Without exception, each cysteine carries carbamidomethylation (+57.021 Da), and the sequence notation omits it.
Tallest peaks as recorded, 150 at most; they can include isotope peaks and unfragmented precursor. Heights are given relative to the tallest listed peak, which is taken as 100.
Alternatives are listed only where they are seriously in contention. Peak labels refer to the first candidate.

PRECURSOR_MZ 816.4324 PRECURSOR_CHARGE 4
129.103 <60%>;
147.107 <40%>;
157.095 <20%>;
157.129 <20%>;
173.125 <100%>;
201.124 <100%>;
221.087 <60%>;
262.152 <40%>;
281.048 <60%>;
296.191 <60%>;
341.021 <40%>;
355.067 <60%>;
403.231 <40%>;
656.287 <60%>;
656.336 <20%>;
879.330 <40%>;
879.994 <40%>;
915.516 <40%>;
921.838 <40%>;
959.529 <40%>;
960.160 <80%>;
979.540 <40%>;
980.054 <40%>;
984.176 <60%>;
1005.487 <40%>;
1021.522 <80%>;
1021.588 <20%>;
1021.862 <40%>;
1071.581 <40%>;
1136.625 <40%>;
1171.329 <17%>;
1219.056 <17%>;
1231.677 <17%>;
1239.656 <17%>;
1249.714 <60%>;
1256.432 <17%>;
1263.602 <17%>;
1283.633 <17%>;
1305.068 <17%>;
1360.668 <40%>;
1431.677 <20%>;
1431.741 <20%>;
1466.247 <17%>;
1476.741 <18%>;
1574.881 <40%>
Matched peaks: [(173.13, "a(2)"), (201.12, "b(2)"), (262.15, "y(2)"), (296.19, "b(3)-H2O"), (879.99, "y(15)++"), (915.52, "y(16)++"), (921.84, "y(24)+++"), (960.16, "y(25)+++"), (979.54, "y(17)++"), (1021.52, "y(27)+++"), (1021.59, "y(8)"), (1021.86, "y(27)+++ isotope"), (1136.63, "y(9)"), (1249.71, "y(10)"), (1466.25, "y(26)-H2O++"), (1574.88, "y(13)")]
Match: LSIADDSIFDDIKAPSPEVLDELKLYISR, high, 90%
Molecular formula: C147H236N34O49 | Theoretical neutral mass: 3261.7020 Da | Error: -0.5 ppm | Explained intensity: 46% | Stretches of unproven order: L1-S2, I3-A4, D6-I12, P15-S16, P17-V19, E22-I27, S28-R29

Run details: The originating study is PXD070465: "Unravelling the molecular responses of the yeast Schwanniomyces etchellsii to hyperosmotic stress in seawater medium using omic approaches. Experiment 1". The sample: organism: Schwanniomyces etchellsii; strain: CECT 11406; material: yeast cells. Enzyme used for proteolysis: trypsin. Tandem mass spectra were obtained on TripleTOF 6600+.